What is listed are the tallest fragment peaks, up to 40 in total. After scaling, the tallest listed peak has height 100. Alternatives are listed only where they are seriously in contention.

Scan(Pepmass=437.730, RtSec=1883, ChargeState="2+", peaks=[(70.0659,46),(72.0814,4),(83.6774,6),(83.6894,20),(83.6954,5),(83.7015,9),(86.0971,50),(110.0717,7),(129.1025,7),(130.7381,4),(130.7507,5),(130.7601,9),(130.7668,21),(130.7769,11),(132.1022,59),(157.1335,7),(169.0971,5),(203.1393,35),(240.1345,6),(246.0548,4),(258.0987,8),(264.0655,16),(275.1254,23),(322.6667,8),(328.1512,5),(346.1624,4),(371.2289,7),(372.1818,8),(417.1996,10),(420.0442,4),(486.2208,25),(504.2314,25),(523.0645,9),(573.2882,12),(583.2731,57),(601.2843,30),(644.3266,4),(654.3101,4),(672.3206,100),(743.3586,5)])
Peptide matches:
1) HHAASPAAL, 99%
Chemical formula: C38H59N13O11 | Theoretical neutral mass: 873.4457 Da | Bonds covered: 7 of 8 | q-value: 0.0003 | From protein: Homeobox protein Nkx-2.1 (NKX2-1, P43699) | Protein positions: 332-340 | Species: Homo sapiens
Marked peaks: 70.0659 -> immonium P | 86.0971 -> immonium L/I | 110.0717 -> immonium H | 132.1022 -> y1 | 169.0971 -> internal PA | 203.1393 -> y2 | 240.1345 -> internal PAA | 275.1254 -> b2 | 328.1512 -> b3-18 | 346.1624 -> b3 | 371.2289 -> y4 | 372.1818 -> b8^2+ | 417.1996 -> b4 | 486.2208 -> b5-18 | 504.2314 -> b5 | 573.2882 -> a6 | 583.2731 -> b6-18 | 601.2843 -> b6 | 644.3266 -> a7 | 654.3101 -> b7-18 | 672.3206 -> b7 | 743.3586 -> b8

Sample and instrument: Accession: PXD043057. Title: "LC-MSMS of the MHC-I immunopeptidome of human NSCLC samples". Origin (species): Homo sapiens. The sample: material: lung tumor tissue; clinical group: non-small cell lung carcinoma; extract: MHC class I immunoprecipitation (W6/32), eluted peptides. A protease was not used on the sample before the peptides were measured. Analysis was carried out on orbitrap.